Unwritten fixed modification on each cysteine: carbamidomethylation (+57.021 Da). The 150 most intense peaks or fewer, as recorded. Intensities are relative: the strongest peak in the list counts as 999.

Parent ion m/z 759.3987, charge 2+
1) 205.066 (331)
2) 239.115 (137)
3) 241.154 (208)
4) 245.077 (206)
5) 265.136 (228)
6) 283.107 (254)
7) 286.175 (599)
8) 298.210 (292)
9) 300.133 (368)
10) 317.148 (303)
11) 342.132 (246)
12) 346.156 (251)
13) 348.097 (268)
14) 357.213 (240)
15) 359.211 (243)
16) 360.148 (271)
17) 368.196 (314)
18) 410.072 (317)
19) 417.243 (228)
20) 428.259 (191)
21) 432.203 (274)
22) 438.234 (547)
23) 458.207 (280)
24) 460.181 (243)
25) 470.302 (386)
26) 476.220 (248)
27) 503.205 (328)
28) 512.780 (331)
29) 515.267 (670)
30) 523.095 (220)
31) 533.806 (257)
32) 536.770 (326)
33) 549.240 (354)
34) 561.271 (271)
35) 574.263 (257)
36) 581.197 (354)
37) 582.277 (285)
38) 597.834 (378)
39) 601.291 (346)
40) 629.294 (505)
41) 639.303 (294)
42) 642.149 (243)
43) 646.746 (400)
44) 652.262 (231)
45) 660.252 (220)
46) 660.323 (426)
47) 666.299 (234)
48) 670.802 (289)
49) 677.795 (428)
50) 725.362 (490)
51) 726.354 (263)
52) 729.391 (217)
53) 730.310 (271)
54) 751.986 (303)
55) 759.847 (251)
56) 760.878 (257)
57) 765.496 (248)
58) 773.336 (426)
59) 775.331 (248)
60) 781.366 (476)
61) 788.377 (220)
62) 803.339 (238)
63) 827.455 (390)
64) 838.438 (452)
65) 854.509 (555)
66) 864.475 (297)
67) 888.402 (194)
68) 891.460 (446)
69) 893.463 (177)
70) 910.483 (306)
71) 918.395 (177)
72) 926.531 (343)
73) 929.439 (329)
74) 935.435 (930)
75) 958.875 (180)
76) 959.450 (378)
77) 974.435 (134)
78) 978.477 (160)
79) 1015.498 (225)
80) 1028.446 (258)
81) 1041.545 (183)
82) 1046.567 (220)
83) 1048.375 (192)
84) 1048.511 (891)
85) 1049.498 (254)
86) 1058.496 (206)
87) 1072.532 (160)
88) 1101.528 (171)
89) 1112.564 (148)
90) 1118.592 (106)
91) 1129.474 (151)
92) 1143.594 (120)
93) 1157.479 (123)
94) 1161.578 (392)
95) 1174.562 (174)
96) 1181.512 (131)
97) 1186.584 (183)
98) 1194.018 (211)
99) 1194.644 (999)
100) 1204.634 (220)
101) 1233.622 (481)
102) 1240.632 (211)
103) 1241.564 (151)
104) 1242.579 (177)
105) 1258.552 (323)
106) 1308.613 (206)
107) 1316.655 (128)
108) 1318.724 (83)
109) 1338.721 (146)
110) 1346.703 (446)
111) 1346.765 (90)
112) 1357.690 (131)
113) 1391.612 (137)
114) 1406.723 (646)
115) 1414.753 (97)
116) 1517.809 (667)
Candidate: TALALLDRPNEYAA [80%]
Neutral mass: 1516.783 Da
Peaks accounted for: b3 286.18, b4 357.21, b5 470.30, y5-H2O 549.24, b11++ 597.83, b8 854.51, y8-NH3 918.40, y8 935.44, y9 1048.51, y10-H2O 1143.59, y10 1161.58, b11 1194.64, b12 1357.69

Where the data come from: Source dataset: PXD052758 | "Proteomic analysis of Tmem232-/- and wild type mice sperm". Sample organism: Mus musculus. The sample: material: sperm from caudal epididymis; time: 8 weeks old; multiplexed genotypes: Tmem232 knockout and wild type. Protease used: trypsin. Mass spectrometer: timsTOF Pro. Charge deconvolution was applied to those fragments whose charge was readable.